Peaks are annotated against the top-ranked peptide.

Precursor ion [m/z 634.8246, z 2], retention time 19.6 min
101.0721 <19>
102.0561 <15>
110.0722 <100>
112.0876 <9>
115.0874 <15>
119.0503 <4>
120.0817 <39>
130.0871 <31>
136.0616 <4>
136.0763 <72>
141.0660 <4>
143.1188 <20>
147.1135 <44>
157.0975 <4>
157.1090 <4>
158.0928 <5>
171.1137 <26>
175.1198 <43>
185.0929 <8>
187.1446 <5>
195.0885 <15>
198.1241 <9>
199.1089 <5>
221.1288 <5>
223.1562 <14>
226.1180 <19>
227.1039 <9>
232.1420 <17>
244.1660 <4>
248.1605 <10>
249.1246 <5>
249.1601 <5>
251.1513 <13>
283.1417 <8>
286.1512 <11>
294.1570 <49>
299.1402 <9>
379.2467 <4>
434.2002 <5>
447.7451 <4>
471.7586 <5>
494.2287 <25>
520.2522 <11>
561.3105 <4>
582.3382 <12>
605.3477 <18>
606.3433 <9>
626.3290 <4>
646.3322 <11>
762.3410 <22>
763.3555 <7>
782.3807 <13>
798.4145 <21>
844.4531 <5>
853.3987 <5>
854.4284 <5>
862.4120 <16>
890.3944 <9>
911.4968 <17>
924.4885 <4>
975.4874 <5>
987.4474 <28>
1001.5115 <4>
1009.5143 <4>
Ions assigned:
102.0561 imm. E
110.0722 imm. H
112.0876 imm. R-NH3
157.0975 b2
157.1090 y1-H2O
158.0928 y1-NH3
175.1198 y1
294.1570 b3
582.3382 y5-CH4SO
646.3322 y5
798.4145 y7-CH4SO
862.4120 y7
911.4968 y8-CH4SO
975.4874 y8
Top candidate: VGHLSEPLM(+15.99)NR
Certainty: 99%
Formula: C53H89N17O17S; Bond coverage: 5 of 10; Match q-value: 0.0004; Protein: FAST kinase domain-containing protein 4 (TBRG4, Q969Z0); Taxon: Homo sapiens

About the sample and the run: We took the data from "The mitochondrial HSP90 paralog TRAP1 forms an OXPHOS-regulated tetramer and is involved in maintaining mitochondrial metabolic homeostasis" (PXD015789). The sample was taken from Homo sapiens. Experimental condition: strain: HEK293T; material: mitochondrial lysate pull-down; treatment: bait: TRAP1 E115A/R402A (low ATPase). Digestion: trypsin. The fragmentation method was HCD, and the measurements were made on Q Exactive.